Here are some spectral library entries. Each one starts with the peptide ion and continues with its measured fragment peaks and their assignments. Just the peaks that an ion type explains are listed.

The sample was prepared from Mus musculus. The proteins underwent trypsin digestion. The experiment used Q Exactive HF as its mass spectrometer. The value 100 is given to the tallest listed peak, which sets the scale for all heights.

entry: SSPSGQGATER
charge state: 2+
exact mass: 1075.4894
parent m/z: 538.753
1) '147.076': 20 = a2
2) '157.097': 23 = internal-SP-CO
3) '175.071': 15 = b2
4) '175.119': 23 = y1
5) '185.092': 29 = internal-SP
6) '451.720': 79 = y9^2
7) '533.269': 53 = y5
8) '661.328': 14 = y6
9) '718.347': 73 = y7
10) '805.380': 100 = y8
11) '902.433': 50 = y9
$$$$
Confidence: almost certain, 99%

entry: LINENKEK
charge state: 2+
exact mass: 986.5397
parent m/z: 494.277
1) '130.086': 8 = y1-NH3
2) '147.112': 9 = y1
3) '199.180': 93 = a2
4) '227.175': 12 = b2
5) '243.145': 7 = internal-NK
6) '244.092': 11 = internal-NE
7) '258.144': 7 = y2-H2O
8) '358.137': 5 = internal-NEN
9) '372.187': 4 = y6-H2O^2
10) '381.193': 7 = y6^2
11) '404.251': 7 = y3
12) '437.736': 8 = y7^2
13) '486.231': 5 = internal-NENK
14) '501.267': 4 = y4-NH3
15) '518.293': 15 = y4
16) '647.336': 16 = y5
17) '743.370': 5 = y6-H2O
18) '744.351': 22 = y6-NH3
19) '761.378': 100 = y6
20) '857.441': 5 = y7-NH3
21) '874.461': 18 = y7
$$$$
Confidence: almost certain, 99%

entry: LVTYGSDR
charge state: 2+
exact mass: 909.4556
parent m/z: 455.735
1) '136.076': 6 = imm Y
2) '158.092': 3 = y1-NH3
3) '173.128': 2 = internal-VT-CO
4) '175.119': 21 = y1
5) '185.165': 62 = a2
6) '201.123': 3 = internal-VT
7) '213.160': 18 = b2
8) '237.123': 19 = internal-TY-CO
9) '265.118': 4 = internal-TY
10) '273.119': 3 = y2-NH3
11) '290.146': 2 = y2
12) '296.196': 3 = b3-H2O
13) '299.134': 2 = y5^2
14) '314.207': 3 = b3
15) '377.177': 2 = y3
16) '390.187': 3 = y7-H2O^2
17) '409.174': 10 = internal-TYGS
18) '417.172': 5 = y4-NH3
19) '434.199': 30 = y4
20) '580.236': 2 = y5-NH3
21) '597.262': 25 = y5
22) '680.300': 4 = y6-H2O
23) '681.286': 3 = y6-NH3
24) '698.310': 100 = y6
25) '779.369': 4 = y7-H2O
26) '797.377': 8 = y7
$$$$
Confidence: almost certain, 99%

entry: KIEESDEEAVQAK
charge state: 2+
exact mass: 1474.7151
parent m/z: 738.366
1) '147.113': 39 = y1
2) '218.150': 51 = y2
3) '328.197': 33 = y3-H2O
4) '329.182': 29 = y3-NH3
5) '346.206': 27 = y3
6) '461.152': 25 = internal-EESD
7) '516.315': 26 = y5
8) '645.356': 28 = y6
9) '729.847': 31 = p-NH3^2
10) '774.395': 32 = y7
11) '976.452': 58 = y9
12) '1031.451': 57 = b9
13) '1105.498': 58 = y10
14) '1130.515': 52 = b10
15) '1216.531': 35 = y11-H2O
16) '1234.539': 100 = y11
17) '1347.616': 60 = y12
$$$$
Confidence: almost certain, 99%

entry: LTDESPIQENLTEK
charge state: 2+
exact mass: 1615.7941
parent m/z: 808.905
1) '147.112': 13 = y1
2) '187.144': 20 = a2
3) '197.129': 10 = b2-H2O
4) '215.139': 12 = b2
5) '217.082': 23 = internal-TD
6) '227.066': 8 = internal-DE-H2O
7) '244.092': 15 = internal-EN
8) '245.077': 17 = internal-DE
9) '312.155': 20 = b3-H2O
10) '330.165': 14 = b3
11) '332.108': 14 = internal-DES
12) '339.202': 9 = internal-PIQ
13) '346.124': 10 = internal-TDE
14) '377.202': 11 = y3
15) '433.156': 12 = internal-TDES
16) '536.286': 10 = y9^2
17) '546.239': 9 = b5
18) '604.329': 9 = y5
19) '733.371': 16 = y6
20) '844.404': 8 = y7-NH3
21) '861.431': 25 = y7
22) '974.512': 12 = y8
23) '1071.567': 100 = y9
24) '1158.597': 38 = y10
25) '1287.638': 12 = y11
26) '1402.660': 19 = y12
$$$$
Confidence: almost certain, 99%

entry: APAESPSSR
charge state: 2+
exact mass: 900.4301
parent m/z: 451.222
1) '141.102': 40 = a2
2) '169.097': 40 = b2
3) '173.092': 5 = internal-AE-CO
4) '175.119': 14 = y1
5) '201.087': 4 = internal-AE
6) '240.134': 9 = b3
7) '298.140': 11 = internal-PAE
8) '341.181': 3 = a4
9) '369.177': 3 = b4
10) '385.171': 5 = internal-PAES
11) '406.698': 5 = y8-H2O^2
12) '415.704': 38 = y8^2
13) '446.235': 32 = y4
14) '533.268': 54 = y5
15) '644.299': 6 = y6-H2O
16) '662.310': 52 = y6
17) '715.335': 4 = y7-H2O
18) '733.347': 100 = y7
19) '830.397': 6 = y8
$$$$
Confidence: almost certain, 99%